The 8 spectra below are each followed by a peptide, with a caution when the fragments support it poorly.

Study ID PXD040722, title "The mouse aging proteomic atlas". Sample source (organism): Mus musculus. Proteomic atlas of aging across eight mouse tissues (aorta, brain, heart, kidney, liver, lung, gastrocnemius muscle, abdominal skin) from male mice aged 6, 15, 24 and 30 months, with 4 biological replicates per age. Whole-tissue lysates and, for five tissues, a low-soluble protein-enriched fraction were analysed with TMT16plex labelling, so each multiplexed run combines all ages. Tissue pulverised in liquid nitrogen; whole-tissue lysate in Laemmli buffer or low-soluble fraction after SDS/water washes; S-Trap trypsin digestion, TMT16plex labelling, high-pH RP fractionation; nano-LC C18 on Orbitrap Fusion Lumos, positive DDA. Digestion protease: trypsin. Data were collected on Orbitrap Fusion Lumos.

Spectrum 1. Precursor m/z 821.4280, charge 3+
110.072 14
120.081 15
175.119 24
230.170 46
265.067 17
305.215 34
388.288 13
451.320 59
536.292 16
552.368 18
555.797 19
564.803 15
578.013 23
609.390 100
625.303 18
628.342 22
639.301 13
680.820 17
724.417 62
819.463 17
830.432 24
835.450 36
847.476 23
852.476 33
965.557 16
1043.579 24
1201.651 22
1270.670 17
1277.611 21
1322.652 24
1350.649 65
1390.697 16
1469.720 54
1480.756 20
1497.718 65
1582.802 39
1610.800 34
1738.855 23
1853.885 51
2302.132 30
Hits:
1) [+304.2071]-QEREPVGTC[+45.9877]FLQDGTK[+304.2071] (confidence 0.90)
Fragment annotation: imm F at 120.081, cleaved tag at 305.215, y1 at 451.320, y2 at 552.368, y3 at 609.390, y4 at 724.417, b4-NH3 at 830.432, y5-NH3 at 835.450, y5 at 852.476, y6 at 965.557, b6 at 1043.579, b8 at 1201.651, a9 at 1322.652, b9 at 1350.649, a10 at 1469.720, b10 at 1497.718, a11 at 1582.802, b11 at 1610.800, b12 at 1738.855, b13 at 1853.885

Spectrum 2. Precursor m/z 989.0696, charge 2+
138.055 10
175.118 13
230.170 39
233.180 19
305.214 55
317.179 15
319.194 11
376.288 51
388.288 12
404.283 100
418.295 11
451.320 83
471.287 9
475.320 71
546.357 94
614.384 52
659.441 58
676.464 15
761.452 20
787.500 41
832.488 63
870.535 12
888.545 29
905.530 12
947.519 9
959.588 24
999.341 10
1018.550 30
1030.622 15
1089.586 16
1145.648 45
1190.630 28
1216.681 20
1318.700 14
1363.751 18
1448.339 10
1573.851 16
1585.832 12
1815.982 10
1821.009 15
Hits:
1) (+304.21)-VAALQTAADAFYK(+304.21) (confidence 0.99)
Molecular formula: C79[13C]14H147N17[15N]4O25; Bond coverage: 12 of 12; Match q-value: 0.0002
Fragment annotation: cleaved tag at 305.214, a1 at 376.288, b1 at 404.283, y1 at 451.320, b2 at 475.320, b3 at 546.357, y2 at 614.384, b4 at 659.441, y3 at 761.452, b5 at 787.500, y4 at 832.488, b6-H2O at 870.535, b6 at 888.545, y5 at 947.519, b7 at 959.588, y6 at 1018.550, b8 at 1030.622, y7 at 1089.586, b9 at 1145.648, y8 at 1190.630, b10 at 1216.681, y9 at 1318.700, b11 at 1363.751, y12 at 1573.851

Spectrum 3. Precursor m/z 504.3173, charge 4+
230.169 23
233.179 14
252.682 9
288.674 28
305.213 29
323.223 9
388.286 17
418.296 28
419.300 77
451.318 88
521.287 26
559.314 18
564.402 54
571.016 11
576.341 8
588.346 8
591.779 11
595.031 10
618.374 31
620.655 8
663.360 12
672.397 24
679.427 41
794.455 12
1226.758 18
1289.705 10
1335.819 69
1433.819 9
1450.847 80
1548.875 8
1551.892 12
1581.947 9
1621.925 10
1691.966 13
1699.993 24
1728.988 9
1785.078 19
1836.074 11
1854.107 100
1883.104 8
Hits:
1) (+304.21)-RDLVK(+304.21)DDIK(+304.21) (confidence 0.99)
Molecular formula: C71[13C]21H159N17[15N]6O25; Bond coverage: 6 of 8; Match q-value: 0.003
Fragment annotation: b2 2+ at 288.674, cleaved tag at 305.213, y1 at 451.318, b2-NH3 at 559.314, y2 at 564.402, b2 at 576.341, K(+304.21)DD internal at 663.360, b3-NH3 at 672.397, y3 at 679.427, y4 at 794.455, y5 at 1226.758, b6 at 1335.819, b7-NH3 at 1433.819, b7 at 1450.847

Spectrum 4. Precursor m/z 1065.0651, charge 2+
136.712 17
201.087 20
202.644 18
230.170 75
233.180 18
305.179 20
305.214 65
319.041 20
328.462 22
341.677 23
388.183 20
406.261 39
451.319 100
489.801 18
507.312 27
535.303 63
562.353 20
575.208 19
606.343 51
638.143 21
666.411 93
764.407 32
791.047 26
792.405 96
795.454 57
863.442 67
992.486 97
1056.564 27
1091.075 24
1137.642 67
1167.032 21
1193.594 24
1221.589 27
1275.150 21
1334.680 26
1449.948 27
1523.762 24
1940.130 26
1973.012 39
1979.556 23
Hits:
1) (+304.21)-TEAGEAEAGTLESQK(+304.21) (confidence 0.99)
Molecular formula: C77[13C]14H151N19[15N]4O34; Bond coverage: 10 of 14; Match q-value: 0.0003
Fragment annotation: EA internal at 201.087, cleaved tag at 305.214, b1 at 406.261, y1 at 451.319, a2 at 507.312, b2 at 535.303, y2-NH3 at 562.353, b3 at 606.343, y3 at 666.411, a5 at 764.407, b5 at 792.405, y4 at 795.454, b6 at 863.442, b7 at 992.486, y8 at 1137.642, a10 at 1193.594, b10 at 1221.589, b11 at 1334.680

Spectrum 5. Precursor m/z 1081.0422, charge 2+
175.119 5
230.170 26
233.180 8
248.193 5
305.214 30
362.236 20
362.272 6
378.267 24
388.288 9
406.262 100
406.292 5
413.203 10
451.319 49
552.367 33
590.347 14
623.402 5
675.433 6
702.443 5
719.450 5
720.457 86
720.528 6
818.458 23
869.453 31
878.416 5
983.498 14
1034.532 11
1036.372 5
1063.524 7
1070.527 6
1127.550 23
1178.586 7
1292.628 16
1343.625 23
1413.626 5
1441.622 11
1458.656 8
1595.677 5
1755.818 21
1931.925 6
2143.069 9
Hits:
1) [+304.2071]-TPSLDSEGSNC[+45.9877]PATK[+304.2071] (confidence 0.90)
Fragment annotation: cleaved tag at 305.214, a1 at 378.267, b1 at 406.262, PSLD internal at 413.203, y1 at 451.319, y2 at 552.367, b3 at 590.347, y3 at 623.402, y4-H2O at 702.443, y4 at 720.457, b5 at 818.458, y5 at 869.453, y14 2+ at 878.416, y6 at 983.498, b7 at 1034.532, y7 at 1070.527, y8 at 1127.550, b9 at 1178.586, b10 at 1292.628, y10 at 1343.625, a11 at 1413.626, b11 at 1441.622, y11 at 1458.656, y14 at 1755.818

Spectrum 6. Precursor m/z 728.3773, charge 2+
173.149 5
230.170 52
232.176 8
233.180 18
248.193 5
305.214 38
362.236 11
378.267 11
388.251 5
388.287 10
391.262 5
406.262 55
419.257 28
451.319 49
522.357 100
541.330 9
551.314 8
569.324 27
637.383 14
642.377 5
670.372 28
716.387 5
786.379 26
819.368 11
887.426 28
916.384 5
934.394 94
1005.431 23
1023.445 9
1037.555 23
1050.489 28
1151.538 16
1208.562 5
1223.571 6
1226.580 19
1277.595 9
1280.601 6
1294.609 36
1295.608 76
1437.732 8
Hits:
1) [+304.2071]-TYTC[+45.9877]DAK[+304.2071] (confidence 0.90)
Fragment annotation: cleaved tag at 305.214, a1 at 378.267, b1 at 406.262, y1 at 451.319, y2 at 522.357, a2 at 541.330, b2-H2O at 551.314, b2 at 569.324, y3 at 637.383, a3 at 642.377, b3 at 670.372, y4 at 786.379, b4 at 819.368, y5 at 887.426, b5-H2O at 916.384, b5 at 934.394, b6 at 1005.431, y6 at 1050.489

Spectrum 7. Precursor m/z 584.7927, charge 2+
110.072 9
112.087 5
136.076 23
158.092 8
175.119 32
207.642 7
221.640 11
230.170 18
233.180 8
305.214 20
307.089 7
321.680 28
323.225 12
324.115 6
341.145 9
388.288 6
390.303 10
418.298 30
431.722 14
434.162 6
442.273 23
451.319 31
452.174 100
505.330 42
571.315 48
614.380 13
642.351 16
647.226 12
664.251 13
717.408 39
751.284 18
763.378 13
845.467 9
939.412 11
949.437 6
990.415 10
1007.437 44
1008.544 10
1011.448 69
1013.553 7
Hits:
1) [+304.2071]-LSPDQC[+45.9877]R (confidence 0.90)
Fragment annotation: imm R-NH3 at 112.087, y1-NH3 at 158.092, y1 at 175.119, cleaved tag at 305.214, y2-NH3 at 307.089, y2 at 324.115, PDQ internal at 341.145, a1 at 390.303, b1 at 418.298, y3-H2O at 434.162, y3 at 452.174, b2 at 505.330, y5-NH3 at 647.226, y5 at 664.251, b4 at 717.408, y6 at 751.284, b5 at 845.467

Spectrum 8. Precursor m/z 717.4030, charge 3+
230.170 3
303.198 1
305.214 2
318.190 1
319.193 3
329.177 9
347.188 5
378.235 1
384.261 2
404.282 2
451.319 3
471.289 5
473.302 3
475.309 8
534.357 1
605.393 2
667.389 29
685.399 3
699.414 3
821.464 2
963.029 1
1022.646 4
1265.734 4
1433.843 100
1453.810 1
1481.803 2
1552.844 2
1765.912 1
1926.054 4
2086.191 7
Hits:
1) (+304.21)-VK(+304.21)ADQDSEAM(+15.99)K(+304.21) (confidence 0.70)
2) (+304.21)-VK(+304.21)ADQDSESMK(+304.21) (confidence 0.20)
Fragment annotation, assuming the first: cleaved tag at 305.214, b1 at 404.282, y1 at 451.319, y2-CH4SO at 534.357, y3-CH4SO at 605.393, y5-CH4SO at 821.464, b4 at 1022.646, b6 at 1265.734, a8 at 1453.810, b8 at 1481.803, b9 at 1552.844